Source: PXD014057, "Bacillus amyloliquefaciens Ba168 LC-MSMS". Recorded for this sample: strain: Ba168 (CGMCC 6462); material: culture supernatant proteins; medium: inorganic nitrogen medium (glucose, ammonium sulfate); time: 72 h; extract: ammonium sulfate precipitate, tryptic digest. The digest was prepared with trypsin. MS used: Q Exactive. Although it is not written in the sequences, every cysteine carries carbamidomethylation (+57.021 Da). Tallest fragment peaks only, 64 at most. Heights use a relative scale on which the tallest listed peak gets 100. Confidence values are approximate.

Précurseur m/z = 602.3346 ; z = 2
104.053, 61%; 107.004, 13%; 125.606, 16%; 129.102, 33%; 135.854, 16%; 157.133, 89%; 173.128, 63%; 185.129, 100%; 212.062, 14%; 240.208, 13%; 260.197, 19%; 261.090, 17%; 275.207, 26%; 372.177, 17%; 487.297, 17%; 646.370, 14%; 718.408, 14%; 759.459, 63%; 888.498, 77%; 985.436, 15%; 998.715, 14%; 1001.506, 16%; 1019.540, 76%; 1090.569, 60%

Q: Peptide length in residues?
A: 10 amino acid residues.

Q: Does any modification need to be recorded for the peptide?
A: Modifications to report: none.

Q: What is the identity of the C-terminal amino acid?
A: It is lysine (K).

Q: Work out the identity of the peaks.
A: {"104.053": "imm. M", "129.102": "y1-H2O", "157.133": "a2", "185.129": "b2", "261.090": "internal ME", "275.207": "y2", "372.177": "internal EIE", "646.370": "y5", "759.459": "y6", "888.498": "y7", "1019.540": "y8", "1090.569": "y9"}

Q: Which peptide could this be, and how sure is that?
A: IAMEIEELKK
ID confidence: very high, 99%

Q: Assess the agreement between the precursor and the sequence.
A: The calculated m/z equals 602.3363; accordingly, the error equals -2.8 ppm.

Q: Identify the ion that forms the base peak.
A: It is b2 at m/z 185.129: the first 2 residues (IA), charge 1+.

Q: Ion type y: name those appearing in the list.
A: y2, y5, y6, y7, y8 and y9.

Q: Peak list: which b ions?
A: b2.